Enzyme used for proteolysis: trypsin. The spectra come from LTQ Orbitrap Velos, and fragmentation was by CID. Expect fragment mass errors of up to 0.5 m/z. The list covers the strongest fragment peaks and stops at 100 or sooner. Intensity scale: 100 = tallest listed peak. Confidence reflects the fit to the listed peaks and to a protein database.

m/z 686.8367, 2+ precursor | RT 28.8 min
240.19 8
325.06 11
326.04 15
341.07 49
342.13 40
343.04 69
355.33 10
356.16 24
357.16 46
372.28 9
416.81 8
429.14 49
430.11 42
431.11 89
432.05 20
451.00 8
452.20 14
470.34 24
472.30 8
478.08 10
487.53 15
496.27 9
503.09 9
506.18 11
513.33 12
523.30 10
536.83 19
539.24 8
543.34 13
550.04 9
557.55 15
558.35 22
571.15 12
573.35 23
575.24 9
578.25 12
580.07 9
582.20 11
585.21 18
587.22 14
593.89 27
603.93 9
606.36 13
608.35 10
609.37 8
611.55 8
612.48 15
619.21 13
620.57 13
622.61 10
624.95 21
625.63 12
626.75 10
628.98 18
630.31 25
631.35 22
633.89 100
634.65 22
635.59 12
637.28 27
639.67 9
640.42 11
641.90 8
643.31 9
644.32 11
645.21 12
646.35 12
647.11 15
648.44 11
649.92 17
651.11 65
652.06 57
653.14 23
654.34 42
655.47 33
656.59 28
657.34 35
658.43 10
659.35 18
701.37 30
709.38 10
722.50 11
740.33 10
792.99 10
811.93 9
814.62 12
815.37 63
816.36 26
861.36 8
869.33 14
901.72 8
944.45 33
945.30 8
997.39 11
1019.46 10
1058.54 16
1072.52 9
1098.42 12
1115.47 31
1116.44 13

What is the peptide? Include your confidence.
{"VSAGNENAC[Carbamidomethyl]LTTK[Label:13C(6)15N(2)]": 0.99}

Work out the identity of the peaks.
b3-H2O (240.19), y3 (357.16), b5 (429.14), y4 (470.34), y10 2+ or b6 (558.35), y11 2+ (593.89), y5 (630.31), y12 2+ (637.28), y6 (701.37), y7 (815.37), y7 isotope (816.36), y8 (944.45), y8 isotope (945.30), y9 (1058.54), y10-NH3 (1098.42), y10 (1115.47), y10 isotope (1116.44)

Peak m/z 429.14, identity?
The ion observed at m/z 429.14 is b5. It represents the first 5 residues (VSAGN), charge 1+.